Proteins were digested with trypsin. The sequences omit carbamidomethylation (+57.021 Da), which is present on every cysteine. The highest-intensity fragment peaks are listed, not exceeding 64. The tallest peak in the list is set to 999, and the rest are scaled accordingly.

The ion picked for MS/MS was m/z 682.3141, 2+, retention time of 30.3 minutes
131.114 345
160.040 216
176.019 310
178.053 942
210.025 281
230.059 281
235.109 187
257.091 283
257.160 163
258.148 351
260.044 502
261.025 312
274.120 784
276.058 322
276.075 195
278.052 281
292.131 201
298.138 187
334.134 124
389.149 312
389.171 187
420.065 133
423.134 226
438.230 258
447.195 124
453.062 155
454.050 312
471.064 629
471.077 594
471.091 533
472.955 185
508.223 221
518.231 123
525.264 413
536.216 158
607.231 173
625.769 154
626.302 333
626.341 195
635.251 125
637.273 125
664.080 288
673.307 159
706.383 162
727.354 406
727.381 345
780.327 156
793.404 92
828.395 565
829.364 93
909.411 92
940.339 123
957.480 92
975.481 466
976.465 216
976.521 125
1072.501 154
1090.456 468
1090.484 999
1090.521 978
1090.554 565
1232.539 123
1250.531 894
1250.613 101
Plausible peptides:
1. ICDFTTTSYQK | 99%
Bonds covered: 7 of 10; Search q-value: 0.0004; Neutral mass: 1362.614 Da; Order taken from the database: Y9-K11
Interpreted peaks:
- 257.16: y2-H2O+
- 258.15: y2-NH3+
- 274.12: b2+
- 389.15: b3+
- 423.13: internal CDF
- 438.23: y3+
- 508.22: a4+
- 525.26: y4+
- 536.22: b4+
- 625.77: y10++
- 637.27: b5+
- 673.31: prec-H2O++
- 727.35: y6+
- 828.40: y7+
- 957.48: y8-H2O+
- 975.48: y8+
- 1072.50: y9-H2O+
- 1090.52: y9+
- 1232.54: y10-H2O+
- 1250.53: y10+